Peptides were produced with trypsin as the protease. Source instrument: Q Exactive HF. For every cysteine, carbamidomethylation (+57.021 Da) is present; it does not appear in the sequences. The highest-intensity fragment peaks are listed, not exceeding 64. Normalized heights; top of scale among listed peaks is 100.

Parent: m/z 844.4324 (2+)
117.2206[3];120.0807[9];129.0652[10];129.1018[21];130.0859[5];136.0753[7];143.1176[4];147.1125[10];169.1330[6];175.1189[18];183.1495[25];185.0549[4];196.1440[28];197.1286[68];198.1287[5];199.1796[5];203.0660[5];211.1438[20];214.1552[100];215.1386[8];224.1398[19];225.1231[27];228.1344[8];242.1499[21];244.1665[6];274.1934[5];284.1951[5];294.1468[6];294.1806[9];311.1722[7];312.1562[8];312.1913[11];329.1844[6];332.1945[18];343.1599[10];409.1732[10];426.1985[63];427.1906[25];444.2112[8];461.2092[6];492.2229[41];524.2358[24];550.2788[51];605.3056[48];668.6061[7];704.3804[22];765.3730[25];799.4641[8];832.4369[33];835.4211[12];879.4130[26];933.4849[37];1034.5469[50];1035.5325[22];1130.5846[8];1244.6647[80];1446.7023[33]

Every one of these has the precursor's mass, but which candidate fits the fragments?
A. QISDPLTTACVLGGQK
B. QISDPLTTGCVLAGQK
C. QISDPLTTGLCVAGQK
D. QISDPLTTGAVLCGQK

Option D.

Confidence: 0.90
Explained peaks: y_1 (147.1125); y_3 (332.1945); y_4 (492.2229); y_5 (605.3056); y_6 (704.3804); y_8 (832.4369); y_9 (933.4849); y_10 (1034.5469); y_12 (1244.6647); y_14 (1446.7023); b_2 (242.1499); b_3 (329.1844); b_4 (444.2112); y_1-H2O (129.1018); y_1-NH3 (130.0859); y_11-NH3 (1130.5846); b_2-H2O (224.1398); b_2-NH3 (225.1231); b_3-H2O (311.1722); b_3-NH3 (312.1562); b_4-H2O (426.1985); b_4-NH3 (427.1906); b_5-NH3 (524.2358); a_2 (214.1552); prec-H2O^2+ (835.4211); internal GA (129.0652); internal PL-CO (183.1495); internal SD-H2O (185.0549); internal LT-H2O (197.1286); internal SD (203.0660); internal PL (211.1438); internal LT (215.1386); internal GAV (228.1344); internal AVL (284.1951); internal PLT-H2O (294.1806); internal PLT (312.1913)